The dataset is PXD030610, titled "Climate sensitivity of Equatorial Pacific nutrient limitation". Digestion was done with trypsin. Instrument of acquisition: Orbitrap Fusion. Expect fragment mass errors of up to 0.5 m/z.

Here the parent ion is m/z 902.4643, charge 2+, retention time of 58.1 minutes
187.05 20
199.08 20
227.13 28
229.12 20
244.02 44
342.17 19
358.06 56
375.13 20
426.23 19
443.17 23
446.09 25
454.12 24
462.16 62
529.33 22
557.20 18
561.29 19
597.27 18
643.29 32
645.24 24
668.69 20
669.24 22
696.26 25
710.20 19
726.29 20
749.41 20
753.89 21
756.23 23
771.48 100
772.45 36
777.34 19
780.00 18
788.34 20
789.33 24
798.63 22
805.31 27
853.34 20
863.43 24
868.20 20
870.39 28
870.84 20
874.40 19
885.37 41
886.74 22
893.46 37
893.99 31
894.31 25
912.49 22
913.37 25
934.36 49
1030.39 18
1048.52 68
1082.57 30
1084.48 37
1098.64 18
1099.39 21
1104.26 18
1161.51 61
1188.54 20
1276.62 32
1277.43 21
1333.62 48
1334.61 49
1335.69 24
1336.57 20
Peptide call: NEGGIGDINYPLVSDLK
P(correct): 99%
Mods: none
Calculated mass: 1802.9050 Da
Matched intensity: 47%
Cleavages seen: 11 of 16
Stretches of unproven order: N1-E2, P11-L12, D15-K17
Assigned peaks: {"y7": 771.48, "y9": 1048.52, "y4": 462.16, "y10": 1161.51, "b4": 358.06, "y12 13C": 1334.61, "y8": 934.36, "y12": 1333.62, "b2": 244.02, "precursor-H2O²⁺": 893.46, "y7 13C": 772.45, "y11": 1276.62, "b7": 643.29, "b9": 870.39, "b5-NH3": 454.12, "a5": 443.17, "b8": 756.23, "y11 13C": 1277.43, "b9-NH3": 853.34, "y3": 375.13, "y5": 561.29}